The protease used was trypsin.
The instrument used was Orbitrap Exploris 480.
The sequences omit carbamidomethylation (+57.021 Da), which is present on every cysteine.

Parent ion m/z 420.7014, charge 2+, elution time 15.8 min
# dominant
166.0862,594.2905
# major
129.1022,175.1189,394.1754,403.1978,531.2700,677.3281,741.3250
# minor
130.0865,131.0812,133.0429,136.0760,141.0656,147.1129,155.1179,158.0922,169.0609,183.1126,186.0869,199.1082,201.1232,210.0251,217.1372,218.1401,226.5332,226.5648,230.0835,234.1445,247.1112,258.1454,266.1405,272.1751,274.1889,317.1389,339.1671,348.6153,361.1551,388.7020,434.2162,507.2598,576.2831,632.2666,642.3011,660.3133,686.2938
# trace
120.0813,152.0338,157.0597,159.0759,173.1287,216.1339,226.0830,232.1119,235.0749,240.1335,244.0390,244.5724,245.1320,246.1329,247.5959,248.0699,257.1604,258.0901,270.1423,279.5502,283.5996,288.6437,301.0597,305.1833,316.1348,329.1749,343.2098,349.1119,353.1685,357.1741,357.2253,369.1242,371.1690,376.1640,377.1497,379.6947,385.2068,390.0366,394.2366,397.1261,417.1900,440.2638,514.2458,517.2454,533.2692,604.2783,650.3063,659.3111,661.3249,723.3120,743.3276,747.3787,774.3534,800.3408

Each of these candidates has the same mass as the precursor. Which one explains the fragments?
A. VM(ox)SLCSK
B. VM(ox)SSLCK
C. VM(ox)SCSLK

VM(ox)SLCSK, choice A.

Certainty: 0.99
Fragment assignments: 147.1129 [y1]; 234.1445 [y2]; 394.1754 [y3]; 507.2598 [y4]; 594.2905 [y5]; 741.3250 [y6]; 371.1690 [y6++]; 247.1112 [b2]; 129.1022 [y1-H2O]; 130.0865 [y1-NH3]; 216.1339 [y2-H2O]; 376.1640 [y3-H2O]; 377.1497 [y3-NH3]; 576.2831 [y5-H2O]; 288.6437 [y5-H2O++]; 677.3281 [y6-CH4SO]; 723.3120 [y6-H2O]; 339.1671 [y6-CH4SO++]; 183.1126 [b2-CH4SO]; 270.1423 [b3-CH4SO]; 316.1348 [b3-H2O]; 388.7020 [precursor-CH4SO++]; 361.1551 [int(SLC)]; 133.0429 [immonium C(cam)]